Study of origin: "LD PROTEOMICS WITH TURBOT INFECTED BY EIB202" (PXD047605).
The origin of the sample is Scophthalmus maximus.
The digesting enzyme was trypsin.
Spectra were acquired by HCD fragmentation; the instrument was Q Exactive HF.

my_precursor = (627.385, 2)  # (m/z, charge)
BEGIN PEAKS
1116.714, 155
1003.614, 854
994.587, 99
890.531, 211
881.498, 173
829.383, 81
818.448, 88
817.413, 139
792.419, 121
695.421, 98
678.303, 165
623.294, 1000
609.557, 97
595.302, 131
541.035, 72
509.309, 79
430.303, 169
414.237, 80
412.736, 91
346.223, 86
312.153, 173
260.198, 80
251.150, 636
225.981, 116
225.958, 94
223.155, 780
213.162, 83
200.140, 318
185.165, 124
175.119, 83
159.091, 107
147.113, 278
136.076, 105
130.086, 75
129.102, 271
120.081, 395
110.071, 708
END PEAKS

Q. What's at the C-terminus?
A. K, lysine.

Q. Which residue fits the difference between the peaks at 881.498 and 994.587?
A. Observed 113.089, residue mass 113.084, matched to leucine or isoleucine (L/I).

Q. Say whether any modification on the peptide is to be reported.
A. No, none to report.

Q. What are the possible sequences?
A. HIIAFIEGIIK, 99%

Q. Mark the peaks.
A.
| m/z | ion |
|---|---|
| 110.071 | Imm-H |
| 120.081 | Imm-F |
| 129.102 | y1-H2O+ |
| 130.086 | y1-NH3+ |
| 147.113 | y1+ |
| 223.155 | a2+ |
| 251.150 | b2+ |
| 260.198 | y2+ |
| 346.223 | b3-H2O+ |
| 412.736 | b7++ |
| 430.303 | y4+ |
| 695.421 | b6+ |
| 881.498 | b8+ |
| 890.531 | y8+ |
| 994.587 | b9+ |
| 1003.614 | y9+ |
| 1116.714 | y10+ |